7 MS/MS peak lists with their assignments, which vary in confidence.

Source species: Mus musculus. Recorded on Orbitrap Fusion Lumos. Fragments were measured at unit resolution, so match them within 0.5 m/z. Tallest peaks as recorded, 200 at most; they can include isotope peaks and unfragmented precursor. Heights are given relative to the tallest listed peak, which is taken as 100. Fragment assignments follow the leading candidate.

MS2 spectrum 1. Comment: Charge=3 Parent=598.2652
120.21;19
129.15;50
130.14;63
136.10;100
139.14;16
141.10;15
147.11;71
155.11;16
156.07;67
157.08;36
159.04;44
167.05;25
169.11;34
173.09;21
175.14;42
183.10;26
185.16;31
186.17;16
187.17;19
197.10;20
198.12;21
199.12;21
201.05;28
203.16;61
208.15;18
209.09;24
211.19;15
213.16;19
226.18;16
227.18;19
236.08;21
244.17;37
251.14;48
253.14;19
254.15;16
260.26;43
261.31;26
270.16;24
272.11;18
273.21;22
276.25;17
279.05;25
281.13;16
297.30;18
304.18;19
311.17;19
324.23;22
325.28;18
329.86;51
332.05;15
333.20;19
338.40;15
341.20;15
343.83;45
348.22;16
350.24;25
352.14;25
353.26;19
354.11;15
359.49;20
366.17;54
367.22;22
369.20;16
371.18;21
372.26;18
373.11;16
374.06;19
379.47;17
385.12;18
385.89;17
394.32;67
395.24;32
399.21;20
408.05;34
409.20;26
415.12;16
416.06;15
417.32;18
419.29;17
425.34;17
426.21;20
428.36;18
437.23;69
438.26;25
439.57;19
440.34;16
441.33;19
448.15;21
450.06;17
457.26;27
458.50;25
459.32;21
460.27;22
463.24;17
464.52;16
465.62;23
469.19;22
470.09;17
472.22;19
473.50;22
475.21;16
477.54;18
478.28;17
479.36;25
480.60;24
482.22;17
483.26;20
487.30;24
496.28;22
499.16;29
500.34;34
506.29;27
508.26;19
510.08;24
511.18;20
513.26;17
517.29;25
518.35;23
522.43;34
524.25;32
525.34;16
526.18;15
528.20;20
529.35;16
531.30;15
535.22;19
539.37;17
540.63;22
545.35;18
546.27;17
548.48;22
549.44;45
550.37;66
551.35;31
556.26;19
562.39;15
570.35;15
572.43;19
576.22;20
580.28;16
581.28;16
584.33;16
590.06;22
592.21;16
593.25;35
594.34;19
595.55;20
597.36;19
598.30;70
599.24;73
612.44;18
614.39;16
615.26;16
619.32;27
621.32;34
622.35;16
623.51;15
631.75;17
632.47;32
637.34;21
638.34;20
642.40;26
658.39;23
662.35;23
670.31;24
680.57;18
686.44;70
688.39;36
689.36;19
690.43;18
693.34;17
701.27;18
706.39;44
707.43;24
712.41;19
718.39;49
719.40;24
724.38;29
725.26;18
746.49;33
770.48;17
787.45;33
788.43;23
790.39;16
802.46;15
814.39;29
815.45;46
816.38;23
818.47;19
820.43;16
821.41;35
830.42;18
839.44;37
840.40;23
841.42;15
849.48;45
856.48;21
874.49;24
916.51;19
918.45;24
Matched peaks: 147.11 y1 | 260.26 y2 | 518.35 y4 | 621.32 y5 | 718.39 y6 | 366.17 b3 | 437.23 b4 | 550.37 b5 | 637.34 b6 | 724.38 b7 | 821.41 b8 | 129.15 y1-H2O | 438.26 b4 M+1 | 551.35 b5 M+1 | 719.40 y6 M+1 | 725.26 b7 M+1
Best hit: LDHALSSPSS(+79.97)PCEEIK (90%); alternatively LDHALSSPS(+79.97)SPCEEIK (5%)
Observed mass: 1791.774 Da

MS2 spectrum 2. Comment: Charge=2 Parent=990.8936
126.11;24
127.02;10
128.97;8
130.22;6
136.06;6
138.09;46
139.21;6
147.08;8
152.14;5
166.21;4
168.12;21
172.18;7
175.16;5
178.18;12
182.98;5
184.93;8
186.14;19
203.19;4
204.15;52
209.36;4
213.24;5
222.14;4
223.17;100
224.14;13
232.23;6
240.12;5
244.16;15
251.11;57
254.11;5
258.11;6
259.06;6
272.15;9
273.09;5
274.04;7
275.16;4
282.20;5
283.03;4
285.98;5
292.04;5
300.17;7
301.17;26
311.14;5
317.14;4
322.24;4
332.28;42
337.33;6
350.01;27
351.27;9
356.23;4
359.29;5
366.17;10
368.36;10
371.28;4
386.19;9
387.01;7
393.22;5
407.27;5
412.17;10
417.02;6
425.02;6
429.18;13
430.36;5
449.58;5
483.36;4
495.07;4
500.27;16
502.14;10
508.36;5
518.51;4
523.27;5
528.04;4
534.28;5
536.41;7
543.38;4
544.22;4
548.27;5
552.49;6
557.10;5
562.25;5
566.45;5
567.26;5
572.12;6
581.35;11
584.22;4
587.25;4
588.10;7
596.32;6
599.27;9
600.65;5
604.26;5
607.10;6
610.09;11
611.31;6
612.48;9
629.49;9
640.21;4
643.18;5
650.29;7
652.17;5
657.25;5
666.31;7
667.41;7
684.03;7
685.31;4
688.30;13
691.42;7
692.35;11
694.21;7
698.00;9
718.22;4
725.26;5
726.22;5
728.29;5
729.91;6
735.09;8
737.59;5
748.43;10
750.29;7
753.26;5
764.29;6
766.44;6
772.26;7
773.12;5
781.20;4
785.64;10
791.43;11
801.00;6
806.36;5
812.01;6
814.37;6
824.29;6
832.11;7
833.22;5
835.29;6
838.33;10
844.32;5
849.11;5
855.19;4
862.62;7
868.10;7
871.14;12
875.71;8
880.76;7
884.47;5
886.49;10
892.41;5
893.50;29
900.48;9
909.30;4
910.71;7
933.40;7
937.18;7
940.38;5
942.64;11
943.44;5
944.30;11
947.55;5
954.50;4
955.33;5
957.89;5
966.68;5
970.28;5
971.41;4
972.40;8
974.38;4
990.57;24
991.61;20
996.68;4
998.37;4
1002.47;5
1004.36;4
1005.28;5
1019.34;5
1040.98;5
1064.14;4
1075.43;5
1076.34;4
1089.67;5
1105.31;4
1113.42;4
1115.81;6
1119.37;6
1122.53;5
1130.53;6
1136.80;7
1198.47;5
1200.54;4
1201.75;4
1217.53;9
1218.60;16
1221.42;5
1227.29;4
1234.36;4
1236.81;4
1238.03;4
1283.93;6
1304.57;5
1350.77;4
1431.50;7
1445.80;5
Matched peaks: 147.08 y1 | 244.16 y2 | 301.17 y3 | 429.18 y4 | 500.27 y5 | 251.11 b2 | 666.31 b6 | 753.26 b7 | 955.33 b9 | 412.17 y4-NH3 | 1130.53 y11-H3PO4 | 1217.53 y12-H3PO4 | 332.28 b3-H2O | 534.28 b5-NH3 | 1105.31 b10-NH3 | 692.35 b13-H3PO4^2 | 223.17 a2 | 322.24 a3 | 523.27 a5 | 430.36 y4 M+1
Best hit: HIVSNDSSDS(+79.97)DDEAQGPK (55%); alternatively HIVSNDS(+79.97)SDSDDEAQGPK (25%); alternatively HIVSNDSS(+79.97)DSDDEAQGPK (10%); alternatively HIVS(+79.97)NDSSDSDDEAQGPK (5%)
Observed mass: 1979.773 Da

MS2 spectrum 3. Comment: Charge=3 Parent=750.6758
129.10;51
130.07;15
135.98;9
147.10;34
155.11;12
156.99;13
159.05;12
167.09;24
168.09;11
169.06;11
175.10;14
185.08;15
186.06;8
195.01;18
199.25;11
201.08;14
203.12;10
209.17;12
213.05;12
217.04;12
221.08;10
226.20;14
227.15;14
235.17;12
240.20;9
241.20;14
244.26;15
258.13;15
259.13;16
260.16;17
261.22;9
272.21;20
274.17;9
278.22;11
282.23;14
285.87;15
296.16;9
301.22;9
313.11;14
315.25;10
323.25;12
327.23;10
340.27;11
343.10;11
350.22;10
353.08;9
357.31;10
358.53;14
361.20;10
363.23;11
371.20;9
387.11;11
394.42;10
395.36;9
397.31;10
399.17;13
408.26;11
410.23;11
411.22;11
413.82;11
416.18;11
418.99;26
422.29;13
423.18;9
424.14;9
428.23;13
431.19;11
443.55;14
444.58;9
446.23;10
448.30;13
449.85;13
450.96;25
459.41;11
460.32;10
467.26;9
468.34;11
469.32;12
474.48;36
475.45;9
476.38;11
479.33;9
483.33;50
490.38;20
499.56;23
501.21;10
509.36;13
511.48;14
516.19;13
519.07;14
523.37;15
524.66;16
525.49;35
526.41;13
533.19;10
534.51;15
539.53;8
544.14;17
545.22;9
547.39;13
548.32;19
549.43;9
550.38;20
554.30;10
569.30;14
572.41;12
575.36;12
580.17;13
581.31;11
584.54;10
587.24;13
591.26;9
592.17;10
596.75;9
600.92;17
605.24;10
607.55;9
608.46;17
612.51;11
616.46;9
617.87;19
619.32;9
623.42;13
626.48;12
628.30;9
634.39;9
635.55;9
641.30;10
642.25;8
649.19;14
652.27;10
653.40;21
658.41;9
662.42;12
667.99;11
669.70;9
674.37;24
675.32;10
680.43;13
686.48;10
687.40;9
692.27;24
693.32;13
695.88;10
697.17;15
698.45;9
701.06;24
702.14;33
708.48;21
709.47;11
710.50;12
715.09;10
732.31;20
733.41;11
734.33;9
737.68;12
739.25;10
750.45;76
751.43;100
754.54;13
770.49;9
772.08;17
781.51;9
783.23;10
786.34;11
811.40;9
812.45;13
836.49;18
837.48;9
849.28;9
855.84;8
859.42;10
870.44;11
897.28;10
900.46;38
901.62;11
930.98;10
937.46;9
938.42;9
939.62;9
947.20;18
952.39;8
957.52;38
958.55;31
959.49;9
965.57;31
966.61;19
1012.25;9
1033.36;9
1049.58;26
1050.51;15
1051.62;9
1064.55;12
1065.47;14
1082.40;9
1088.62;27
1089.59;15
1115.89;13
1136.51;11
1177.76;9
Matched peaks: 147.10 y1 | 260.16 y2 | 490.38 y4 | 605.24 y5 | 772.08 y13^2 | 323.25 b3 | 422.29 b4 | 550.38 b5 | 836.49 b8 | 418.99 b8^2 | 965.57 b9 | 483.33 b9^2 | 1064.55 b10 | 129.10 y1-H2O | 674.37 y6-H3PO4 | 900.46 y8-H3PO4 | 957.52 y9-H3PO4 | 947.20 b18-H3PO4^2 | 675.32 y6-H3PO4 M+1 | 837.48 b8 M+1 | 901.62 y8-H3PO4 M+1 | 966.61 b9 M+1
Best hit: KGHVQSAQEVMGPES(+79.97)DTELK (75%); alternatively KGHVQSAQEVMGPESDT(+79.97)ELK (25%)
Observed mass: 2249.006 Da

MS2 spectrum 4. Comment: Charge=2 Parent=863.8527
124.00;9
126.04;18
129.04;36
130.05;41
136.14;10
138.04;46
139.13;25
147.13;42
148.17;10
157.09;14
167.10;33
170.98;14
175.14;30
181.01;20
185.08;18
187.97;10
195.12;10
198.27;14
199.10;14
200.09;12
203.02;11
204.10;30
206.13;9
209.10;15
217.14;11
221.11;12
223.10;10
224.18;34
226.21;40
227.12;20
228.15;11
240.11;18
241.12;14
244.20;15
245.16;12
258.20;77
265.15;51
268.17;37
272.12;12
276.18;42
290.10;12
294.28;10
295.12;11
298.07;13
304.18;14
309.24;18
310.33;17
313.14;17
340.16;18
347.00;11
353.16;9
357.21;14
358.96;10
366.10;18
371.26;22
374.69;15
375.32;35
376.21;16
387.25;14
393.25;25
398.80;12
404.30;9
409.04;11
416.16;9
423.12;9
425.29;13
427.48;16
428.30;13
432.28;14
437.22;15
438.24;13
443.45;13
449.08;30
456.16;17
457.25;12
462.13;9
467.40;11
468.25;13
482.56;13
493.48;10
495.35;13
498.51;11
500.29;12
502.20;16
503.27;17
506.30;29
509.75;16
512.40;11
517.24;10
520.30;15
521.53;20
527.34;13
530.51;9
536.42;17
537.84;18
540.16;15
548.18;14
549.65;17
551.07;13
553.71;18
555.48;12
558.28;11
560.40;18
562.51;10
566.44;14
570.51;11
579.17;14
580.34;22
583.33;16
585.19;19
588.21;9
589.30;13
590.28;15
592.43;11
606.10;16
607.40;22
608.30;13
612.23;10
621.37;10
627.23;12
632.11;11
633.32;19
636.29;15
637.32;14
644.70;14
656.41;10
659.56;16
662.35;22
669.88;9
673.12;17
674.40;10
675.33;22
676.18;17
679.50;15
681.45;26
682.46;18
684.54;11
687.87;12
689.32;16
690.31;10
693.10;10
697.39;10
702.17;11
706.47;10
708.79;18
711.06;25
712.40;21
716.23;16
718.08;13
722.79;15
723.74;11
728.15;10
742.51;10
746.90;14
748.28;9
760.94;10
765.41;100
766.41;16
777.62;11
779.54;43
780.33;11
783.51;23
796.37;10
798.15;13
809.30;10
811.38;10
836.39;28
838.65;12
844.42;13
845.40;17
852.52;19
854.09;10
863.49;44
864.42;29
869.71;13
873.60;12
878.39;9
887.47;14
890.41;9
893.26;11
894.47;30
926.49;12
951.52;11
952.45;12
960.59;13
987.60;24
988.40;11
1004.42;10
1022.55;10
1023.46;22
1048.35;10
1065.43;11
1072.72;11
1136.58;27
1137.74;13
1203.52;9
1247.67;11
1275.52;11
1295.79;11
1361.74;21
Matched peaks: 147.13 y1 | 276.18 y2 | 375.32 y3 | 506.30 y4 | 779.54 y7 | 894.47 y8 | 1022.55 y9 | 1136.58 y10 | 1361.74 y12 | 265.15 b2 | 366.10 b3 | 258.20 y2-H2O | 167.10 b2-H3PO4 | 268.17 b3-H3PO4 | 1203.52 b11-H2O | 607.40 y5 or b6-H3PO4 | 1137.74 y10 M+1
Best hit: S(+79.97)PTPQNQDGDTMVEK (80%); alternatively SPT(+79.97)PQNQDGDTMVEK (20%)
Observed mass: 1725.691 Da

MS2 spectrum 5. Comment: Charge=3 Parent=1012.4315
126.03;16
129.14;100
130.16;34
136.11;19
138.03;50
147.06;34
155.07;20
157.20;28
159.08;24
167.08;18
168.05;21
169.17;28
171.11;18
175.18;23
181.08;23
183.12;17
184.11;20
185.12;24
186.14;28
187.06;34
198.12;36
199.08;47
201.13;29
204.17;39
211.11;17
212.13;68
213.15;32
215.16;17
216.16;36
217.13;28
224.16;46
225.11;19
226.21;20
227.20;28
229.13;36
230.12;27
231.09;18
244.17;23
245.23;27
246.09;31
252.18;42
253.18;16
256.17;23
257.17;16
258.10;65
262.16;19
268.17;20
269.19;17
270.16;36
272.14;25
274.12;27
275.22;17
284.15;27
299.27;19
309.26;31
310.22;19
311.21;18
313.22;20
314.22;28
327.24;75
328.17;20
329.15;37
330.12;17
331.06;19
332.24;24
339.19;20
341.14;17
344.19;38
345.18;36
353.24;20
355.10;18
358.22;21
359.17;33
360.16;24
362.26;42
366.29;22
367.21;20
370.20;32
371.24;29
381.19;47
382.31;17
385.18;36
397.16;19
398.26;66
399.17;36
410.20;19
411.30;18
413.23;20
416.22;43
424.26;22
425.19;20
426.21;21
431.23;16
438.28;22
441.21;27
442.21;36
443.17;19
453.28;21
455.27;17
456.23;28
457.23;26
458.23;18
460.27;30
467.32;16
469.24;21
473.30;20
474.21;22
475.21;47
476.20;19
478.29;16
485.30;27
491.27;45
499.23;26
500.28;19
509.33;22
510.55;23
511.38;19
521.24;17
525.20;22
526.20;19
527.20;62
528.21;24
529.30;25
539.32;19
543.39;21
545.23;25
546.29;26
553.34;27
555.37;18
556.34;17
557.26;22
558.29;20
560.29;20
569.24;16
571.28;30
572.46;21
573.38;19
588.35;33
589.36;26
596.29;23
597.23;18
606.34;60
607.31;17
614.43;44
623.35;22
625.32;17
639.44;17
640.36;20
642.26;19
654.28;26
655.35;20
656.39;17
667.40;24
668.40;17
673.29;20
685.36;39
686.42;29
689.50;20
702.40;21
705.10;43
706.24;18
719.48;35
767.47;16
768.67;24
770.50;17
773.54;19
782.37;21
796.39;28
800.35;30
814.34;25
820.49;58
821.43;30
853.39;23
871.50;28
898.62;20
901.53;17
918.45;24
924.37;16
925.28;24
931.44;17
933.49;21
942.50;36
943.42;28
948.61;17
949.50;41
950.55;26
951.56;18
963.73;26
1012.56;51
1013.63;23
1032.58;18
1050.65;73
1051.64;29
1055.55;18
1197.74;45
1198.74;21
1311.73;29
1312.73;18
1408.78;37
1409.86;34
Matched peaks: 147.06 y1 | 275.22 y2 | 362.26 y3 | 491.27 y4 | 606.34 y5 | 719.48 y6 | 820.49 y7 | 949.50 y8 | 1050.65 y9 | 1197.74 y10 | 1311.73 y11 | 1408.78 y12 | 129.14 b2 | 258.10 b3 | 416.22 b5 | 545.23 b6 | 473.30 y4-H2O | 702.40 y6-NH3 | 1032.58 y9-H2O | 527.20 b6-H2O | 800.35 b9-H3PO4 | 1055.55 b12-H3PO4 | 528.21 b6-H2O M+1 | 607.31 y5 M+1 | 821.43 y7 M+1 | 950.55 y8 M+1 | 1051.64 y9 M+1 | 1198.74 y10 M+1 | 1312.73 y11 M+1 | 1409.86 y12 M+1
Best hit: GAESAES(+79.97)ADAAIMNNDPNFTETIDESKK (98%)
Observed mass: 3034.273 Da

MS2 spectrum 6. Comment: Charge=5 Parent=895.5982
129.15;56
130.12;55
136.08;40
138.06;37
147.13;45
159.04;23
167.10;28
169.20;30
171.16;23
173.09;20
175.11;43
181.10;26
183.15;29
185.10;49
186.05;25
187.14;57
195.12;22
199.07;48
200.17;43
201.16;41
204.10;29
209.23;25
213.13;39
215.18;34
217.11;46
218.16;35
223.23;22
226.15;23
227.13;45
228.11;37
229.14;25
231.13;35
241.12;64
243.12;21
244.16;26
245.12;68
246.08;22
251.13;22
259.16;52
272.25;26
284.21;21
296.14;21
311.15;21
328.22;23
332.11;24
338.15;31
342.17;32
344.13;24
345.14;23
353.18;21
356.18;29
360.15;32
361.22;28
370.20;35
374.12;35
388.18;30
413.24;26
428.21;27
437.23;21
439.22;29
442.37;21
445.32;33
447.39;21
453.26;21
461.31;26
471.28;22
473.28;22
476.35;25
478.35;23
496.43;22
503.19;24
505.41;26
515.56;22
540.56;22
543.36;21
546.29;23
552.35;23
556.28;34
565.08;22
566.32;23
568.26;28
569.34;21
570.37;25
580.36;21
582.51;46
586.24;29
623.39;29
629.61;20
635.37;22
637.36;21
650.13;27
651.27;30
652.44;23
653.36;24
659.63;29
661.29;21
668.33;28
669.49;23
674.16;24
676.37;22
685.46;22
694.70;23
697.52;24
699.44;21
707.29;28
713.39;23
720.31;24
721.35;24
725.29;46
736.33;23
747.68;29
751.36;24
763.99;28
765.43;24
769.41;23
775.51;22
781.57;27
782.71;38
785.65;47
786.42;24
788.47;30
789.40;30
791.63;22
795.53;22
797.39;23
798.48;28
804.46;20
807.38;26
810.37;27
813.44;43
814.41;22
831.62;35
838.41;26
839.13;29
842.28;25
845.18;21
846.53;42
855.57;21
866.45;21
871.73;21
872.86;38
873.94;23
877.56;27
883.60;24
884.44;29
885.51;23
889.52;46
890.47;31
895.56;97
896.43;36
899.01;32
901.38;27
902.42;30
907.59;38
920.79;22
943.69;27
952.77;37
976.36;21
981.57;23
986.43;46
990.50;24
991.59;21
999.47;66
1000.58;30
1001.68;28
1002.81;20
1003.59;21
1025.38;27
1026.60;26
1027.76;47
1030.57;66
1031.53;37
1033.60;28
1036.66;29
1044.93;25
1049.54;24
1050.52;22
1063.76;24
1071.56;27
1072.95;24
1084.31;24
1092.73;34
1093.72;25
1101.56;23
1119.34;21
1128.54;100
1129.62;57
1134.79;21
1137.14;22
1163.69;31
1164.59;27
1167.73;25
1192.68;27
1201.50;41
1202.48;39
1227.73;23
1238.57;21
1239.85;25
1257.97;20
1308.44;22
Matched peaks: none made
Best hit: not identified
Observed mass: 4472.955 Da

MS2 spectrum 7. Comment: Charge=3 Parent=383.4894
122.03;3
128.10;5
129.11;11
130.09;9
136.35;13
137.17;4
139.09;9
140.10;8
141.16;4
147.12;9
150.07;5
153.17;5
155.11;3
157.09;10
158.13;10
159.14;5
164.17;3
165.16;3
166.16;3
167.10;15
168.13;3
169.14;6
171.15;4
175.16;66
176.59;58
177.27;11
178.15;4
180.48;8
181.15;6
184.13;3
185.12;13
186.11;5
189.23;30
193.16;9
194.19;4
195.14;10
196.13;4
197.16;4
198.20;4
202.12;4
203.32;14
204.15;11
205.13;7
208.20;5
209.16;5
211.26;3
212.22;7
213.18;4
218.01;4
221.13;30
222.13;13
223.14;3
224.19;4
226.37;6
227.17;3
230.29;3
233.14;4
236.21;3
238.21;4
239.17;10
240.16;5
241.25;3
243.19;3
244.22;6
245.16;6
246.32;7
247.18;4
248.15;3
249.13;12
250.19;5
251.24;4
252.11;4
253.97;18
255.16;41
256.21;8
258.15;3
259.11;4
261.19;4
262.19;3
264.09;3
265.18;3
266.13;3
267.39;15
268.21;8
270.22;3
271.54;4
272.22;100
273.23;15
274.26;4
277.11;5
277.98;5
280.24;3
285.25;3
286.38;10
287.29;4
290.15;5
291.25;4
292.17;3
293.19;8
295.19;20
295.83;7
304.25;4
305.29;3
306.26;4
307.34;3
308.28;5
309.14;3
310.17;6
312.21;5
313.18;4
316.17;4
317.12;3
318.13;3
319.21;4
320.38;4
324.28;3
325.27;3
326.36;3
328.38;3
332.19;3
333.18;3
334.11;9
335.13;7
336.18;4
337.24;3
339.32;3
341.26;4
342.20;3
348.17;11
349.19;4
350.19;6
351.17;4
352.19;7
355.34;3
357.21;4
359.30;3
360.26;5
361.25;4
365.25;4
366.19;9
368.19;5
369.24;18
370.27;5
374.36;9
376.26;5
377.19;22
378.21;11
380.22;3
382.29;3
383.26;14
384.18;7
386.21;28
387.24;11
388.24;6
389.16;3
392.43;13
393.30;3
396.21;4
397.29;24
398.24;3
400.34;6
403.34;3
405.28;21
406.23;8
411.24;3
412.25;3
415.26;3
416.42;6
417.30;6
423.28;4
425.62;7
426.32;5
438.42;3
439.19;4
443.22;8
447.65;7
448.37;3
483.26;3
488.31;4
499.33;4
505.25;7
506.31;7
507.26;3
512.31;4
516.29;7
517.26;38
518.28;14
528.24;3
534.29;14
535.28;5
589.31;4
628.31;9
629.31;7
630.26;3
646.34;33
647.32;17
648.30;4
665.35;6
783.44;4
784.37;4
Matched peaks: 175.16 y1 | 272.22 y2 | 386.21 y3 | 517.26 y4 | 646.34 y5 | 392.43 y6^2 | 366.19 b3 | 158.13 y1-NH3 | 255.16 y2-NH3 | 369.24 y3-NH3 | 167.10 b2-H3PO4 | 348.17 b3-H2O | 203.32 b4-H3PO4^2 | 534.29 b5-H3PO4 | 370.27 y3-NH3 M+1 | 518.28 y4 M+1 | 535.28 b5-H3PO4 M+1 | 647.32 y5 M+1
Best hit: S(+79.97)PTHEMNPR (80%); alternatively SPT(+79.97)HEMNPR (15%)
Observed mass: 1147.446 Da